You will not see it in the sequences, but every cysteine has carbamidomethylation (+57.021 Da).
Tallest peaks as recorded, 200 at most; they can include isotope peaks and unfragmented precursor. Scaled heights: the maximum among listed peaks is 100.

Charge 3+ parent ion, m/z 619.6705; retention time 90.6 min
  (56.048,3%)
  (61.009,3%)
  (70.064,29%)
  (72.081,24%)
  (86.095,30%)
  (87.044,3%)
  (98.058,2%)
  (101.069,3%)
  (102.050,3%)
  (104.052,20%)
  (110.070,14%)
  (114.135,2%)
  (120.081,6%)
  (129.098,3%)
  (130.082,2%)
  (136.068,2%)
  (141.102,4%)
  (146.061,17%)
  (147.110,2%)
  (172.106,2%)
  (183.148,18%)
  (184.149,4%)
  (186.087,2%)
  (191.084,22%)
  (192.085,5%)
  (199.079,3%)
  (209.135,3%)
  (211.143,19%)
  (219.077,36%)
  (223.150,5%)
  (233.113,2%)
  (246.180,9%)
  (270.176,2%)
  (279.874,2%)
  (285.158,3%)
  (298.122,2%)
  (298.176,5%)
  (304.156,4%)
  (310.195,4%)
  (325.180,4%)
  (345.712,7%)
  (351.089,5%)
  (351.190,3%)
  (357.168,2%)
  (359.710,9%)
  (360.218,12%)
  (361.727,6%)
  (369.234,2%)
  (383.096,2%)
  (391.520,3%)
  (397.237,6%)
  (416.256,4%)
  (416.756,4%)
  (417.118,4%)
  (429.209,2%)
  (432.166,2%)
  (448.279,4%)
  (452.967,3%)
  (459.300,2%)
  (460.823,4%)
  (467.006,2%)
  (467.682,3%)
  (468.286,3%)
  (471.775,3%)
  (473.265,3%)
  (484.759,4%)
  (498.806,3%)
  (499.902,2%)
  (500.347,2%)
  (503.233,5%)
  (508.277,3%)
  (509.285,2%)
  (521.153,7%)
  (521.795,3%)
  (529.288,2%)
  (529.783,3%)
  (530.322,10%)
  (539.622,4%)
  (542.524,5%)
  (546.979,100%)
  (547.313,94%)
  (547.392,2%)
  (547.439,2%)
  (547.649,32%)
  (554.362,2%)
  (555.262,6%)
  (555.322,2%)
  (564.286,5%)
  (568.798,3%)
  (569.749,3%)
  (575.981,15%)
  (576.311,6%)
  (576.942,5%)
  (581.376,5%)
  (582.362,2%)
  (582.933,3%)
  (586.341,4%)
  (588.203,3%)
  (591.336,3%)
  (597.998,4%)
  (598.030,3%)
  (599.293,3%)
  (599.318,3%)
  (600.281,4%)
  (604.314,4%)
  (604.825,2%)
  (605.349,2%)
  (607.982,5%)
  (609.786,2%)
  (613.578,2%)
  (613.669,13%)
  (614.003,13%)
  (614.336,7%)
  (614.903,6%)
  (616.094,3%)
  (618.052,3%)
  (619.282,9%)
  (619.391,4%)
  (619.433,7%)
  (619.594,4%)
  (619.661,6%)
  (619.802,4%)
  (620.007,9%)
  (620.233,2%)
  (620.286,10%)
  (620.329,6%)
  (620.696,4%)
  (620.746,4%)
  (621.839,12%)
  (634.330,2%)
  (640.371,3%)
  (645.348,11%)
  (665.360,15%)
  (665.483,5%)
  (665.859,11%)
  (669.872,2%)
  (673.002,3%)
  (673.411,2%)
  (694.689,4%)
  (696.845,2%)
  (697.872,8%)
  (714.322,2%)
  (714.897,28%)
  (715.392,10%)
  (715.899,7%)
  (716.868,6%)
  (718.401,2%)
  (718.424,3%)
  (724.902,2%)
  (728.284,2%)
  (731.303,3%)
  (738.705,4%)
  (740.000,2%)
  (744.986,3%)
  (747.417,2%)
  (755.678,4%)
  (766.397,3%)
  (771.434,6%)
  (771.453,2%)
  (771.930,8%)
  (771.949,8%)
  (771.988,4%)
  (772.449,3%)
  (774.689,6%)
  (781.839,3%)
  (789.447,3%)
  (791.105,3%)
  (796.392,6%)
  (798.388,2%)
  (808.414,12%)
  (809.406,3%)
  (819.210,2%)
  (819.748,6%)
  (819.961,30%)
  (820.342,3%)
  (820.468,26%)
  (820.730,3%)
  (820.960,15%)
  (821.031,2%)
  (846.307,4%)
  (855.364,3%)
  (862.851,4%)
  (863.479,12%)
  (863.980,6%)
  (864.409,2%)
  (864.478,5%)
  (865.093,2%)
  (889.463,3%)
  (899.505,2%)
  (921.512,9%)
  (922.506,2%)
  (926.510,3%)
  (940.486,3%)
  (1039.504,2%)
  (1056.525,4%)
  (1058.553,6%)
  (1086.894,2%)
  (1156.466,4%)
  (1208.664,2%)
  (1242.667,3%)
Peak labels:
imm P: 70.064
imm V: 72.081
imm L/I: 86.095
imm M: 104.052
imm H: 110.070
y1: 147.110
internal PL-CO: 183.148
internal PL-CO+i: 184.149
internal AN: 186.087
a2: 191.084
a2+i: 192.085
internal PL: 211.143
b2: 219.077
y2: 246.180
b3-H2O: 298.122
internal SPL: 298.176
y3: 360.218
b4: 429.209
y9²⁺: 529.783
y5: 530.322
y16³⁺: 575.981
y16³⁺+i: 576.311
prec-H2O³⁺: 613.669
prec-H2O³⁺+i: 614.003
prec-H2O³⁺+2i: 614.336
prec³⁺: 619.661
y11²⁺: 621.839
y6: 645.348
y12²⁺: 665.360
y12²⁺+i: 665.859
y13²⁺: 714.897
y13²⁺+i: 715.392
y13²⁺+2i: 715.899
y14²⁺: 771.434
y14²⁺+i: 771.930
y7: 808.414
y15²⁺: 819.961
y15²⁺+i: 820.468
y16²⁺: 863.479
y16²⁺+i: 863.980
y16²⁺+2i: 864.478
y8: 921.512
y9: 1058.553
y11: 1242.667
Leading candidate: MSPLVSALHLYDVANVK (99%)
Modified residues: none; Calculated monoisotopic mass: 1855.9866 Da; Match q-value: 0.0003; Observed mass: 1855.990 Da; Order taken from the database: A7-L8, V13-A14

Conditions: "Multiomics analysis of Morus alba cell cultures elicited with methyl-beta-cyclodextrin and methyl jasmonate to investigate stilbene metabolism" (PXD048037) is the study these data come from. The sample was obtained from Morus alba. The sample: material: suspension culture cells; extract: total protein, phenol extraction, tryptic digest. Protease used: trypsin. Spectra were acquired by CID fragmentation; the instrument was 6550 iFunnel Q-TOF LC/MS.